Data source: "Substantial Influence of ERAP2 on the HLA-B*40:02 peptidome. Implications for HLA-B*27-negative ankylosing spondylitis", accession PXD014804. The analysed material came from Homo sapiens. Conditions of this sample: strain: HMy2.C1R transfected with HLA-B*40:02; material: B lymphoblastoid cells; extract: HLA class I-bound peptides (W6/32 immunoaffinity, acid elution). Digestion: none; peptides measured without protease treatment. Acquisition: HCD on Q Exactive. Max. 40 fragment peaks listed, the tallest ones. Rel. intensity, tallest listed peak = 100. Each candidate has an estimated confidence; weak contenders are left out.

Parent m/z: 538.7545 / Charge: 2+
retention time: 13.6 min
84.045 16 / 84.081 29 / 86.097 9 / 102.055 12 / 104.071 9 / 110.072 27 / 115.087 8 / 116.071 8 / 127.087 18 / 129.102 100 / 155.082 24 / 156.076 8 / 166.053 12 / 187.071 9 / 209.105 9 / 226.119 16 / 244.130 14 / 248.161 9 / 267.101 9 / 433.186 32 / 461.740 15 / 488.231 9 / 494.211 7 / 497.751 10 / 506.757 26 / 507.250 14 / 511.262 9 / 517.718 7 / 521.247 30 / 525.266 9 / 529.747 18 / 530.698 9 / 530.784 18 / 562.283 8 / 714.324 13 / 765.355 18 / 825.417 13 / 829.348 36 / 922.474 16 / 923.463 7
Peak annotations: y2 +KT at 248.16, b3 +REM(+15.99) at 433.19, b6 +PPS at 714.32, b7 +D at 829.35, y1-H2O at 102.06, b7-CH4SO at 765.36, prec-CH4SO 2+ at 506.76, prec-H2O 2+ at 529.75, E-H2O immonium at 84.05, K-NH3 immonium at 84.08
Ranked matches: {"REM(+15.99)PPSDKT": "90%"}
PTMs: oxidation on M3
Molecular formula: C43H73N13O17S
Theoretical neutral mass: 1075.4968 Da
Precursor error: -2.2 ppm
Backbone bonds with an ion: 3 of 8
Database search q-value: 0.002
Protein: ATP-binding cassette sub-family F member 2 (ABCF2, Q9UG63)
Taxon: Homo sapiens
Residues the ladder does not order: R1-M3, P4-S6, K8-T9